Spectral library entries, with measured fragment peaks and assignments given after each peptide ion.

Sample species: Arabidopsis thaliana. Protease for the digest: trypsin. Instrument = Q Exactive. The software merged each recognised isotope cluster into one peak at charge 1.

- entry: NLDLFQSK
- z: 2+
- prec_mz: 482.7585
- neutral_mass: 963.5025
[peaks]
[737.382, 100] = y6
[200.139, 91] = a2
[622.355, 33] = y5
[509.272, 24] = y4
[228.134, 20] = b2
[183.113, 17]
[930.458, 15]
[860.454, 15]
[345.176, 13] = y3-NH3
[229.118, 13] = internal LD
[444.856, 11]
[120.081, 11] = imm F
[234.145, 10] = y2
[276.134, 10] = internal FQ
[850.468, 9] = y7
[155.118, 7]
[201.123, 7] = internal LD-CO
[344.192, 7] = y3-H2O
[362.203, 6] = y3
[211.108, 5] = b2-NH3
[343.160, 5] = b3
[376.187, 4] = internal DLF
[910.882, 3]
[608.834, 3]
[190.655, 3]
[393.213, 2]
[490.646, 2]
[517.602, 2]
[415.265, 2]
[252.105, 2]
[141.102, 2]
[307.406, 2]
[244.824, 2]
[264.324, 2]
[239.024, 2]
[227.527, 2]
[273.993, 2]
[222.770, 2]
[176.059, 2]
[148.400, 1]
[127.316, 1]
Confidence: almost certain, 99%

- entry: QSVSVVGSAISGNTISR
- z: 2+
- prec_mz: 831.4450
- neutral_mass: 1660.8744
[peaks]
[1062.552, 100] = y11
[1161.618, 81] = y12
[1643.866, 47]
[1347.729, 30] = y14
[734.377, 13] = y7
[297.155, 9] = b3-H2O
[1005.532, 8] = y10
[874.383, 8]
[918.505, 8] = y9
[441.400, 7]
[847.459, 7] = y8
[573.334, 7]
[466.230, 6]
[1261.699, 6]
[649.186, 5]
[1659.819, 5]
[1044.546, 5] = y11-H2O
[1266.728, 5]
[216.098, 4] = b2
[1684.647, 4]
[774.246, 4]
[384.186, 4] = b4-H2O
[844.912, 4]
[934.326, 4]
[1222.525, 4]
[1481.813, 4]
[1138.098, 4]
[640.324, 4] = b7-NH3
[515.857, 4]
[813.933, 4]
[618.352, 3]
[601.490, 3]
[308.745, 3]
[388.722, 3]
[203.391, 3]
[364.913, 3]
[294.644, 3]
[223.170, 3]
[136.061, 2]
[188.663, 2]
[204.803, 2]
[153.382, 2]
[184.046, 2]
Confidence: almost certain, 99%

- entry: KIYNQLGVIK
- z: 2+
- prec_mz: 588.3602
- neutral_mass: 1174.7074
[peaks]
[934.534, 100] = y8
[1175.714, 94] = prec
[129.102, 46] = y1-H2O
[1047.625, 32] = y9
[443.076, 21]
[147.113, 18] = y1
[771.473, 10] = y7
[916.526, 9] = b8
[414.270, 9]
[416.287, 8] = y4
[246.362, 7]
[498.704, 7]
[506.086, 7]
[511.858, 7]
[398.329, 6]
[271.727, 5]
[237.235, 5]
[197.165, 5]
[159.805, 5]
[197.859, 5]
[262.039, 5]
[175.119, 4]
[133.881, 4]
[136.464, 4]
[154.837, 4]
[165.556, 4]
[124.764, 4]
Confidence: almost certain, 99%